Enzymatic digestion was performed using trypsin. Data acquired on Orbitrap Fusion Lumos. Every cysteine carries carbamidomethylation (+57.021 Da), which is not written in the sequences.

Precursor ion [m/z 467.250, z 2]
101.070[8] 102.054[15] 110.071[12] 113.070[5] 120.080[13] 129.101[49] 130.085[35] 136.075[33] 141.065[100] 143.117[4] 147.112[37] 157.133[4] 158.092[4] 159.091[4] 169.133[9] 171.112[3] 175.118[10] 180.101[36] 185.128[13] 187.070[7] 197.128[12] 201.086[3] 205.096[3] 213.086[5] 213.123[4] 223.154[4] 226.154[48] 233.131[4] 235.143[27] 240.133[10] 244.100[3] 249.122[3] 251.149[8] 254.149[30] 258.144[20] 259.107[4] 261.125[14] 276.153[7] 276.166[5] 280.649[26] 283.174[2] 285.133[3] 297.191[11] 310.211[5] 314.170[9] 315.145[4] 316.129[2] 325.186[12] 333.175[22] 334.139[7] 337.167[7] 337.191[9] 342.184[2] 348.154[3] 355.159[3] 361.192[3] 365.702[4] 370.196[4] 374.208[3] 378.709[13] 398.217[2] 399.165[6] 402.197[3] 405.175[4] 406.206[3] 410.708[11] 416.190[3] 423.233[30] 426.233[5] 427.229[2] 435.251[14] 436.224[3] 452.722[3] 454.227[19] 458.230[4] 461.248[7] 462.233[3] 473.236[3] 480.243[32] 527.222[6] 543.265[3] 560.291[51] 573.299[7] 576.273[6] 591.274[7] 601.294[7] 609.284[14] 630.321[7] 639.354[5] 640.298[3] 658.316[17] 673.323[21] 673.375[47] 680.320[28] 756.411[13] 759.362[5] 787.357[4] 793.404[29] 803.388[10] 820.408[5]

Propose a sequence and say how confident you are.
LM[Oxidation]LHFTR (0.99)

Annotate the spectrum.
175.118 is y1, 276.166 is y2, 423.233 is y3, 560.291 is y4, 280.649 is y4++, 673.375 is y5, 337.191 is y5++, 820.408 is y6, 410.708 is y6++, 261.125 is b2, 374.208 is b3, 158.092 is y1-NH3, 406.206 is y3-NH3, 543.265 is y4-NH3, 756.411 is y6-CH4SO, 803.388 is y6-NH3, 378.709 is y6-CH4SO++, 402.197 is y6-NH3++, 197.128 is b2-CH4SO, 310.211 is b3-CH4SO, 233.131 is a2, 435.251 is parent-CH4SO++, 398.217 is int LHF, 110.071 is immonium H, 120.080 is immonium F

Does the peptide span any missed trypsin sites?
No site was missed.

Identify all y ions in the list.
y1, y2, y3, y4, y5 and y6.

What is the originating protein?
PhoH-like protein (Fjoh_2725, A5FGB6), residues 62 to 68.